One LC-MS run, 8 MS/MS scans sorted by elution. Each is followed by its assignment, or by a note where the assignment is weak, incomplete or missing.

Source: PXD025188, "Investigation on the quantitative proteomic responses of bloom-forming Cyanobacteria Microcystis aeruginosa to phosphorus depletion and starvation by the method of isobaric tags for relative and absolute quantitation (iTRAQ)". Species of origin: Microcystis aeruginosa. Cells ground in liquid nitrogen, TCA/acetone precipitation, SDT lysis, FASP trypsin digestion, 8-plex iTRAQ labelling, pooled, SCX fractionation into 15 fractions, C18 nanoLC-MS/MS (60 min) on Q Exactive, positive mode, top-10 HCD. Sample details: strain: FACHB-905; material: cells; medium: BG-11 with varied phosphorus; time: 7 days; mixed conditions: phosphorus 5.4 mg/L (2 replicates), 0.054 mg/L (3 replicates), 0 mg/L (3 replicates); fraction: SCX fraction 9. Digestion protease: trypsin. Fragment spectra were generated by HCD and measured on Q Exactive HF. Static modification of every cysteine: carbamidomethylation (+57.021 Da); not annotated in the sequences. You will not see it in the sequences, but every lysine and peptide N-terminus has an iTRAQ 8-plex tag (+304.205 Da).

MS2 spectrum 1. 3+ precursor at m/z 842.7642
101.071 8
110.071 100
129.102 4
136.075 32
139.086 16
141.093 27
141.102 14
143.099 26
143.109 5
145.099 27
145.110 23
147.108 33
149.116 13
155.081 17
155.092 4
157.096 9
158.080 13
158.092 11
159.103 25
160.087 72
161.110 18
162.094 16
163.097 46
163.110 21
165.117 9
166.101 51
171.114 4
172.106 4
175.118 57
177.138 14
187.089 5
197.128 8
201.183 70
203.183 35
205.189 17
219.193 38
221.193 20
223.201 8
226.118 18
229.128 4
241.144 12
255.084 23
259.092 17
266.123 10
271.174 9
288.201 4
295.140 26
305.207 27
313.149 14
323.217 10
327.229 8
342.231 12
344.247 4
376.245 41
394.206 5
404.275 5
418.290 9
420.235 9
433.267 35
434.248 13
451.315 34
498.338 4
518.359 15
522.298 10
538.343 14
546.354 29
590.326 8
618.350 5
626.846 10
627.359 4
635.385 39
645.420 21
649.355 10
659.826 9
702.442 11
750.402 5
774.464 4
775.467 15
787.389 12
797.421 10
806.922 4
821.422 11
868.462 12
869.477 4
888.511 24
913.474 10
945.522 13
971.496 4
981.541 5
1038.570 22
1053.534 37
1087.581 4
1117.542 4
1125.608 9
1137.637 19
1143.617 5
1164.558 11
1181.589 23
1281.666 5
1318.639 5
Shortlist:
1) AGIVGADGPTHQGM[Oxidation]YDIAYLR isolated at M+1 (firm, 98%)
Monoisotopic mass: 2524.2687 Da
Marked peaks: 101.071 -> imm(Q), 110.071 -> imm(H), 136.075 -> imm(Y), 158.092 -> y1-NH3, 175.118 -> y1, 271.174 -> y2-NH3, 288.201 -> y2, 376.245 -> b1, 433.267 -> b2, 434.248 -> y3-NH3, 518.359 -> a3, 522.298 -> y4, 546.354 -> b3, 618.350 -> y5-NH3, 635.385 -> y5, 645.420 -> b4, 702.442 -> b5, 750.402 -> y6, 806.922 -> b14^2+, 888.511 -> b7, 913.474 -> y7, 945.522 -> b8, 1053.534 -> y9-CH4SO, 1117.542 -> y9, 1125.608 -> b10-H2O, 1143.617 -> b10, 1181.589 -> y10-CH4SO, 1318.639 -> y11-CH4SO

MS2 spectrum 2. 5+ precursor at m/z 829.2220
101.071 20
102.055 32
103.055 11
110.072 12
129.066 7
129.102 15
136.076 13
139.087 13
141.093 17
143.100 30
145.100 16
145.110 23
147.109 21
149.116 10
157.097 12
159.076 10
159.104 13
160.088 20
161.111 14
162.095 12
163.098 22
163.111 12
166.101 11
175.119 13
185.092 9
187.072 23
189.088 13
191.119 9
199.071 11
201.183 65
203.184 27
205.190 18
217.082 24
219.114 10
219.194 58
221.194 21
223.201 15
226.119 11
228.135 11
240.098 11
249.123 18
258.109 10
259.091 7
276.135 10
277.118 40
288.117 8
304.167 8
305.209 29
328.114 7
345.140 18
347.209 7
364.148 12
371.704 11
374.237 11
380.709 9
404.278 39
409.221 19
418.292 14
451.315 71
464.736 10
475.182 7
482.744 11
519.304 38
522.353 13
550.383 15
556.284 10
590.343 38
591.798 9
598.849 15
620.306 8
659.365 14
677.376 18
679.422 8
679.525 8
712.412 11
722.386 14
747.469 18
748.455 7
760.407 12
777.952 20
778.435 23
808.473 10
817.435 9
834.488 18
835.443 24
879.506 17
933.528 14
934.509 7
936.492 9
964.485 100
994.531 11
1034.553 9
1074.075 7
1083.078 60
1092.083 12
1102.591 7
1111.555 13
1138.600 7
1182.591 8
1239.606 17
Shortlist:
1) VDASTGEFAGVFESEQPSDTDLGAKDAEEVK isolated at M+1 (good, 95%)
Monoisotopic mass: 4140.0791 Da
Marked peaks: 101.071 -> imm(Q), 102.055 -> imm(E), 228.135 -> int AGV, 276.135 -> int FAG, 288.117 -> int TGE, 304.167 -> int GVF, 345.140 -> int SEQ, 364.148 -> int FES, 404.278 -> b1, 451.315 -> y1, 519.304 -> b2, 550.383 -> y2, 590.343 -> b3, 659.365 -> b4-H2O, 677.376 -> b4, 679.422 -> y3, 760.407 -> b5-H2O, 777.952 -> y9^2+, 808.473 -> y4, 817.435 -> b6-H2O, 834.488 -> y10^2+, 835.443 -> b6, 879.506 -> y5, 933.528 -> y12-H2O^2+, 936.492 -> a7, 964.485 -> b7, 994.531 -> y6, 1034.553 -> y14-H2O^2+, 1083.078 -> y15-H2O^2+, 1092.083 -> y15^2+, 1111.555 -> b8, 1182.591 -> b9, 1239.606 -> b10

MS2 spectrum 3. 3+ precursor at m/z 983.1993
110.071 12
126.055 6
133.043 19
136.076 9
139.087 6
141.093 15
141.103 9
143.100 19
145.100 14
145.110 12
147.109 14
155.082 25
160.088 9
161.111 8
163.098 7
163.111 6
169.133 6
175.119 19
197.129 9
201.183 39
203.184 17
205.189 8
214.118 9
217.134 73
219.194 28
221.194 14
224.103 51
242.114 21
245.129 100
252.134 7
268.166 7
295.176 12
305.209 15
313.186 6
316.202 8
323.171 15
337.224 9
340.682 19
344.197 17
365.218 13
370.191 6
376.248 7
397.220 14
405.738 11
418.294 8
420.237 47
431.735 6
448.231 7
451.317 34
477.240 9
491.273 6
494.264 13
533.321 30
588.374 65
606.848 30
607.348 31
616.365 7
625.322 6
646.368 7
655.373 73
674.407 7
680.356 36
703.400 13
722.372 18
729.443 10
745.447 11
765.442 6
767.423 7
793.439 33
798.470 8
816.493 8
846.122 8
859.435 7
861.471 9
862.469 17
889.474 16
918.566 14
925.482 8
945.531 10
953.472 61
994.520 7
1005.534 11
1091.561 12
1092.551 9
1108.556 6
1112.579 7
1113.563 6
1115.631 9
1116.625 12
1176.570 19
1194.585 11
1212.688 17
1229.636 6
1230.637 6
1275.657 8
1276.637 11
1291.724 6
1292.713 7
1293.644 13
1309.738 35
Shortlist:
1) DIM[Oxidation]LCPGSVPFVPPGIEIDHK isolated at M+2 (firm, 99%)
Monoisotopic mass: 2944.5652 Da
Marked peaks: 110.071 -> imm(H), 133.043 -> imm(C(cam)), 224.103 -> int PGS-H2O, 242.114 -> int PGS, 252.134 -> int PPG, 268.166 -> int PGI, 305.209 -> cleaved tag, 344.197 -> int VPF, 365.218 -> int PPGI, 420.237 -> b1, 451.317 -> y1, 533.321 -> b2, 588.374 -> y2, 606.848 -> y8^2+, 607.348 -> y8^2+ isotope, 646.368 -> y9-H2O^2+, 655.373 -> y9^2+, 680.356 -> b3, 703.400 -> y3, 729.443 -> b4-CH4SO, 765.442 -> a4, 793.439 -> b4, 798.470 -> y4-H2O, 816.493 -> y4, 889.474 -> b5-CH4SO, 925.482 -> a5, 945.531 -> y5, 953.472 -> b5, 1115.631 -> y7, 1116.625 -> y7 isotope, 1176.570 -> b8-H2O, 1194.585 -> b8, 1212.688 -> y8, 1291.724 -> y9-H2O, 1292.713 -> y9-NH3, 1293.644 -> b9, 1309.738 -> y9

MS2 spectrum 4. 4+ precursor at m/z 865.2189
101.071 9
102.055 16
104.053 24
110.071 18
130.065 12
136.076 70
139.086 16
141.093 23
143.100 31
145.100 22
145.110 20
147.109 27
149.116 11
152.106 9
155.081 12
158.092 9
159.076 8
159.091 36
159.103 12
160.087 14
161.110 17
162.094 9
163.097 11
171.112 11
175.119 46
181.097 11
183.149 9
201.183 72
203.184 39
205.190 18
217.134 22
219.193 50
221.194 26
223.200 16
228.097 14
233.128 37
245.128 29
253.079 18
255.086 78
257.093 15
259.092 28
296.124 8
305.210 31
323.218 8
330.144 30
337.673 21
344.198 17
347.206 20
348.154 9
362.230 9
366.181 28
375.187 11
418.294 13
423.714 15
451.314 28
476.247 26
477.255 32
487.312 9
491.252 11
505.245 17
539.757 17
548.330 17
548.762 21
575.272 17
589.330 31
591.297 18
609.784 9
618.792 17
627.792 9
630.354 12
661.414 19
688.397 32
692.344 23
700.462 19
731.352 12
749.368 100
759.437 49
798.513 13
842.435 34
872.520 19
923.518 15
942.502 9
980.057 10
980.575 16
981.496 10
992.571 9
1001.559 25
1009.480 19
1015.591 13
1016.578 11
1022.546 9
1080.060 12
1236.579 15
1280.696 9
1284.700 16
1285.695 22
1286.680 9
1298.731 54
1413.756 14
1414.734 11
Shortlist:
1) GDNTGPYSASMILKDPTVEIAVLETAR isolated at M+1 (firm, 99%)
Monoisotopic mass: 3455.8431 Da
Marked peaks: 102.055 -> imm(E), 104.053 -> imm(M), 136.076 -> imm(Y), 158.092 -> y1-NH3, 175.119 -> y1, 305.210 -> cleaved tag, 330.144 -> int PYS-H2O, 347.206 -> y3, 348.154 -> int PYS, 362.230 -> b1, 476.247 -> y4, 477.255 -> b2, 589.330 -> y5, 591.297 -> b3, 661.414 -> int LKD, 688.397 -> y6, 692.344 -> b4, 731.352 -> b5-H2O, 749.368 -> b5, 759.437 -> y7, 872.520 -> y8, 923.518 -> y14^2+, 980.057 -> y15^2+, 981.496 -> a7, 1001.559 -> y9, 1009.480 -> b7, 1022.546 -> b14^2+, 1080.060 -> b15^2+, 1236.579 -> b10-H2O, 1280.696 -> y12-H2O, 1298.731 -> y12, 1413.756 -> y13

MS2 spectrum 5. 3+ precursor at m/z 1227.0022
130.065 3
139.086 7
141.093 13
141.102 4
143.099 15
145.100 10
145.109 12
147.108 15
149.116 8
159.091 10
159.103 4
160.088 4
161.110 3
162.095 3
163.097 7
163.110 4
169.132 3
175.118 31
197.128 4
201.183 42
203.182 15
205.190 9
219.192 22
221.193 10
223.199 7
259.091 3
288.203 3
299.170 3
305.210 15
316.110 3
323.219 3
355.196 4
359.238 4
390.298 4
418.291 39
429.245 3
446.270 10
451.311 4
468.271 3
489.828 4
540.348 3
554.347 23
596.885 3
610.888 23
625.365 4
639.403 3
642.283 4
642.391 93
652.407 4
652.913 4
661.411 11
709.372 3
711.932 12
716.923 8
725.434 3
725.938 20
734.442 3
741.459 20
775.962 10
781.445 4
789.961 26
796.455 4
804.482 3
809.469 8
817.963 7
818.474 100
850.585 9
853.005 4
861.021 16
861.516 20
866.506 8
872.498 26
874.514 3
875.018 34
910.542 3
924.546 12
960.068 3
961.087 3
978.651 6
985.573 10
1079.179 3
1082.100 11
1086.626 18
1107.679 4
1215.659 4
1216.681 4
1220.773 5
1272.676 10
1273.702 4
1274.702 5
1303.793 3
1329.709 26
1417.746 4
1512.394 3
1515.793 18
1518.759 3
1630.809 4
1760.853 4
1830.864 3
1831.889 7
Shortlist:
1) IKQELTEQGLVAEDWGGETIMVPVSALR isolated at M+1 (firm, 99%)
Monoisotopic mass: 3676.9960 Da
Marked peaks: 159.091 -> imm(W), 169.132 -> int VP-CO, 175.118 -> y1, 197.128 -> int VP, 288.203 -> y2, 299.170 -> int QGL, 305.210 -> cleaved tag, 316.110 -> int AED, 355.196 -> int PVSA, 359.238 -> y3, 390.298 -> a1, 418.291 -> b1, 429.245 -> y4-NH3, 446.270 -> y4, 489.828 -> b3^2+, 554.347 -> b4^2+, 610.888 -> b5^2+, 625.365 -> y6-NH3, 642.391 -> y6, 652.407 -> b6-H2O^2+, 652.913 -> b6-NH3^2+, 661.411 -> b6^2+, 716.923 -> b7-H2O^2+, 725.938 -> b7^2+, 741.459 -> y7, 781.445 -> b8-NH3^2+, 789.961 -> b8^2+, 809.469 -> b9-H2O^2+, 818.474 -> b9^2+, 850.585 -> b2, 866.506 -> b10-NH3^2+, 872.498 -> y8, 875.018 -> b10^2+, 924.546 -> b11^2+, 960.068 -> b12^2+, 978.651 -> b3, 985.573 -> y9, 1082.100 -> b14^2+, 1086.626 -> y10, 1107.679 -> b4, 1215.659 -> y11, 1220.773 -> b5, 1272.676 -> y12, 1303.793 -> b6-H2O, 1329.709 -> y13, 1515.793 -> y14, 1630.809 -> y15, 1830.864 -> y17

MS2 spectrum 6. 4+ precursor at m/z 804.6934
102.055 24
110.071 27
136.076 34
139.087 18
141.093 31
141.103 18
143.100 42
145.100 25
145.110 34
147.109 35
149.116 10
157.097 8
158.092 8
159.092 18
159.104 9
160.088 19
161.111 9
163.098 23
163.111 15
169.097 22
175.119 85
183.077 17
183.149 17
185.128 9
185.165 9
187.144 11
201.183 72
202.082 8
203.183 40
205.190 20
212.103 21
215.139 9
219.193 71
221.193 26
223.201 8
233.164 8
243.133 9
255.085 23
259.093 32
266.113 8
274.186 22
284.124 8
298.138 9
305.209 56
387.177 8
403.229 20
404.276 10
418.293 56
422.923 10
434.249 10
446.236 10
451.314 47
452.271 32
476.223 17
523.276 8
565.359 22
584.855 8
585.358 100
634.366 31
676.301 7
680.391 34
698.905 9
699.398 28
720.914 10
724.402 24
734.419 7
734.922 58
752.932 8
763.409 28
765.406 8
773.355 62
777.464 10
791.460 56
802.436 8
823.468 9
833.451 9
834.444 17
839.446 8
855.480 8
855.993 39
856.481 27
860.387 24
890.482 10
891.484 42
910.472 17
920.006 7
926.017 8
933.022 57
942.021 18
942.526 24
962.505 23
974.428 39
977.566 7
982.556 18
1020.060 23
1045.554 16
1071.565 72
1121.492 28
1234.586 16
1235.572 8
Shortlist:
1) ITN[Deamidated]EAGATISTFSLKPETILDEVR isolated at M+1 (fair, 75%)
Marked peaks: 102.055 -> imm(E), 158.092 -> y1-NH3, 175.119 -> y1, 274.186 -> y2, 305.209 -> cleaved tag, 403.229 -> y3, 418.293 -> b1, 634.366 -> b3, 680.391 -> y15^3+, 763.409 -> b4, 834.444 -> b5, 891.484 -> b6, 926.017 -> y13^2+, 962.505 -> b7, 1020.060 -> y15^2+, 1045.554 -> b8-H2O, 1071.565 -> y9

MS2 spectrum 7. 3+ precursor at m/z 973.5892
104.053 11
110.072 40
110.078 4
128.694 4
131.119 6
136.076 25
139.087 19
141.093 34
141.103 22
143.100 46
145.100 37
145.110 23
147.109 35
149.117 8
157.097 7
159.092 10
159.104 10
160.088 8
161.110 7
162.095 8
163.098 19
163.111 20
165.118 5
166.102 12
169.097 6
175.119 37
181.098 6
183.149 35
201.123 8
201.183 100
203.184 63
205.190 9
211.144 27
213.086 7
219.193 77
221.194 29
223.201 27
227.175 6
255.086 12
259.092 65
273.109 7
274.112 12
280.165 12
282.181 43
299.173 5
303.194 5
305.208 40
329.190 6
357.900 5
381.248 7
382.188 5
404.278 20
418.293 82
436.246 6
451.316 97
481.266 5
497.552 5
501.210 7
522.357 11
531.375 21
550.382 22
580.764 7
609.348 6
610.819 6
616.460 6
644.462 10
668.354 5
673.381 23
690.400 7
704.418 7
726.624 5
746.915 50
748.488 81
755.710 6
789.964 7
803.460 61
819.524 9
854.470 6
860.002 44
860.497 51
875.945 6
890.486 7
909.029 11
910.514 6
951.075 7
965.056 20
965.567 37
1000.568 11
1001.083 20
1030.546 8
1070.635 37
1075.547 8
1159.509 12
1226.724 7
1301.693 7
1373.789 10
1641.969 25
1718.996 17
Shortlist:
1) LLIVSDRDEFILPLAVAPTVK isolated at M+1 (firm, 99%)
Monoisotopic mass: 2916.7513 Da
Marked peaks: 282.181 -> int PLA, 305.208 -> cleaved tag, 381.248 -> int PLAV, 418.293 -> b1, 451.316 -> y1, 531.375 -> b2, 550.382 -> y2, 616.460 -> a3, 644.462 -> b3, 673.381 -> b9^2+, 746.915 -> b10^2+, 748.488 -> y4, 803.460 -> b11^2+, 819.524 -> y5, 860.002 -> b12^2+, 860.497 -> b12^2+ isotope, 909.029 -> y14^2+, 965.056 -> b14^2+, 1000.568 -> b15^2+, 1718.996 -> b12

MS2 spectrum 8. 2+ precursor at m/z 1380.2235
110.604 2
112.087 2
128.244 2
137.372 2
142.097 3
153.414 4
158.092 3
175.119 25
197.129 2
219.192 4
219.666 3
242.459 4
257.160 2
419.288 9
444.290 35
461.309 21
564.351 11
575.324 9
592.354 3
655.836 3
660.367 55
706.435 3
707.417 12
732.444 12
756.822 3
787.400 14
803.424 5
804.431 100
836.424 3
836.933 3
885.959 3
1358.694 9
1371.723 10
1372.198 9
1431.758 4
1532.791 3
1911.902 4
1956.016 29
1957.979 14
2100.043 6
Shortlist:
1) RMPN[Deamidated]FFETFPVVLTDSEGIVR (good, 90%)
Monoisotopic mass: 2758.4307 Da
Marked peaks: 112.087 -> imm(R-NH3), 158.092 -> y1-NH3, 175.119 -> y1, 197.129 -> int PV, 257.160 -> y2-NH3, 444.290 -> y4, 461.309 -> b1, 564.351 -> a2, 575.324 -> b2-NH3, 592.354 -> b2, 660.367 -> y6, 787.400 -> b4-NH3, 804.431 -> b4, 836.424 -> b11^2+, 836.933 -> b11^2+ isotope, 885.959 -> b12^2+, 1371.723 -> prec-NH3^2+, 1431.758 -> y13, 1956.016 -> y17, 2100.043 -> b15